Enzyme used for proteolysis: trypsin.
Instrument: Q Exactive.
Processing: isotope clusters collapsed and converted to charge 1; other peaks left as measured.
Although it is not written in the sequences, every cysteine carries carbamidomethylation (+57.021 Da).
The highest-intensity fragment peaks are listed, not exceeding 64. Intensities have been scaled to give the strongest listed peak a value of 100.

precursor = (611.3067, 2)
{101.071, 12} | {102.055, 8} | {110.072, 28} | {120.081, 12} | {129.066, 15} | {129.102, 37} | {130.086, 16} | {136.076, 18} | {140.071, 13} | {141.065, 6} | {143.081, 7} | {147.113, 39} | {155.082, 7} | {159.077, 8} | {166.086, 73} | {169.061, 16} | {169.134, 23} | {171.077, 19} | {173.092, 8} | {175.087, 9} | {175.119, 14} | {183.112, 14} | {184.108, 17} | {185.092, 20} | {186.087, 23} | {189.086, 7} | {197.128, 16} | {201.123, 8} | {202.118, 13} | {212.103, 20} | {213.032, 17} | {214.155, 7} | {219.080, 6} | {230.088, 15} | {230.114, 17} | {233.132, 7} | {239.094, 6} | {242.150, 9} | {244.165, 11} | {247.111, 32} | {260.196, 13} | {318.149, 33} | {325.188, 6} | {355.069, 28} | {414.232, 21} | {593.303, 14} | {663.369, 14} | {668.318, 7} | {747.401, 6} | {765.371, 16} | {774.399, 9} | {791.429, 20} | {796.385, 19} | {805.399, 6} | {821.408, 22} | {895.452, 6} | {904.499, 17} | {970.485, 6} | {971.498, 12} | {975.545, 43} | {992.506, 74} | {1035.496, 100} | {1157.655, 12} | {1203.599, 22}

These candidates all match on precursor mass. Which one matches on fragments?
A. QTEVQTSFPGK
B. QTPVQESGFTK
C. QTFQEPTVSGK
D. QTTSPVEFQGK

B, peptide QTPVQESGFTK. Number of matched b and y ions: 3 for A, 6 for B, 3 for C and 3 for D.

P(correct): 0.99
What each peak is:
y1: 147.113
y6: 668.318
y7: 796.385
y8: 895.452
y9: 992.506
b2: 230.114
y1-H2O: 129.102
y1-NH3: 130.086
b2-H2O: 212.103
a1: 101.071
a2: 202.118
imm E: 102.055
imm F: 120.081